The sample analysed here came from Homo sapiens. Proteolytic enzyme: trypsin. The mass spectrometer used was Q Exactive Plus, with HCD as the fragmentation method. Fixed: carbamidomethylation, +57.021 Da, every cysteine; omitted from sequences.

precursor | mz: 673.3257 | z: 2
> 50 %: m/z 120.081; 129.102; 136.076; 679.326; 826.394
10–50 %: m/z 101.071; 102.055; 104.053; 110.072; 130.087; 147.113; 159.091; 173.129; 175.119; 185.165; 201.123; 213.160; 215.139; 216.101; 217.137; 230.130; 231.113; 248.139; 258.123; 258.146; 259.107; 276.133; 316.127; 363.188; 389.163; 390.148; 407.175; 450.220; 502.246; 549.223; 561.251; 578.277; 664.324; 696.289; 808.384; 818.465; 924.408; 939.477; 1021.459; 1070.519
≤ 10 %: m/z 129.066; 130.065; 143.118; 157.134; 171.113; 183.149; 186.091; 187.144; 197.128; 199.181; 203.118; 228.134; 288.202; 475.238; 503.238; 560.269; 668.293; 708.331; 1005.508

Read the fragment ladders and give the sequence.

For precursor m/z 673.3257 and charge 2+: neutral mass 1344.637 Da.

Here is the y series, read from the C-terminus and starting from water plus a proton (19.018):
y1 147.113: +128.095 = K
y3 363.188: +216.075 = possibly D + T, or E + S
y4 450.220: +87.032 = S
y5 578.277: +128.057 = Q
y6 679.326: +101.049 = T
y7 826.394: +147.068 = F
y8 939.477: +113.083 = L/I
y9 1070.519: +131.042 = M
Spacing between the final y ion and MH+: 275.13 = possibly F + Q, or K + M(+15.99)

b ladder (N-terminus first), start = proton (1.007):
b2 276.133: +275.126 = possibly F + Q, or K + M(+15.99)
b3 407.175: +131.042 = M

Reading, N- to C-terminus: (275.126 Da)MLFTQS(216.075 Da)K (unresolved stretches are given as masses). L = Leu or Ile.

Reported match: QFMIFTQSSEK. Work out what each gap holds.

QF weighs 275.127, for the gap of 275.126.
SE weighs 216.075, for the gap of 216.075.
Calculated mass 1344.638 Da; observed 1344.637 Da.

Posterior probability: 99%
Interpreted peaks:
ion	m/z
a1	101.07
E immonium	102.06
M immonium	104.05
F immonium	120.08
y1-H2O	129.10
y1-NH3	130.09
y1	147.11
a2	248.14
b2-H2O	258.12
y2-H2O	258.15
b2-NH3	259.11
b2	276.13
y3	363.19
b3-H2O	389.16
b3-NH3	390.15
b3	407.18
y4	450.22
b4-H2O	502.25
b4-NH3	503.24
y5-H2O	560.27
y5-NH3	561.25
y5	578.28
parent-H2O++	664.32
y6	679.33
y7-H2O	808.38
y7	826.39
y8	939.48
y9	1070.52